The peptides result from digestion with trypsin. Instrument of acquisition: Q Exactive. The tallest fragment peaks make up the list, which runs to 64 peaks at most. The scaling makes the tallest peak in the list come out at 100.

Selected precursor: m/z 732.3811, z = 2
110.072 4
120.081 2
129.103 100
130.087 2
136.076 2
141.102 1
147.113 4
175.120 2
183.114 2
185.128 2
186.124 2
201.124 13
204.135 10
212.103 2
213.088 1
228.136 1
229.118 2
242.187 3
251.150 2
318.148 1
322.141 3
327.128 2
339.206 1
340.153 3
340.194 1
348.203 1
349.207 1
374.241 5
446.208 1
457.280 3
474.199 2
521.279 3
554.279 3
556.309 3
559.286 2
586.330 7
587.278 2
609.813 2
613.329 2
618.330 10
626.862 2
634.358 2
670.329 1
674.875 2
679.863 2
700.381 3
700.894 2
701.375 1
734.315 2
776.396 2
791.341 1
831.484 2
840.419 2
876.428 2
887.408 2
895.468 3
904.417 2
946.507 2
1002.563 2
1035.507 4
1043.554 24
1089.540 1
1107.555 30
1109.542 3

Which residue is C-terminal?
Lysine (K)

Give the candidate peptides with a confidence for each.
DIKPDNFLM[Oxidation]GIGK [0.99]

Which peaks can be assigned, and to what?
imm F 120.081, y1-H2O 129.103, y1-NH3 130.087, y1 147.113, y2-H2O 186.124, a2 201.124, y2 204.135, GIG internal 228.136, b2 229.118, LM[Oxidation]G internal 318.148, b3-H2O 339.206, y4 374.241, y5-CH4SO 457.280, PDNF internal 474.199, y5 521.279, y10 2+ 554.279, y11-CH4SO 2+ 586.330, y11-NH3 2+ 609.813, y11 2+ 618.330, y6 634.358, y12 2+ 674.875, prec-CH4SO 2+ 700.381, PDNFLM[Oxidation] internal 734.315, y8 895.468, y9-CH4SO 946.507, y10-CH4SO 1043.554, y10-H2O 1089.540, y10 1107.555

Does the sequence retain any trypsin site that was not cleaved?
No missed sites.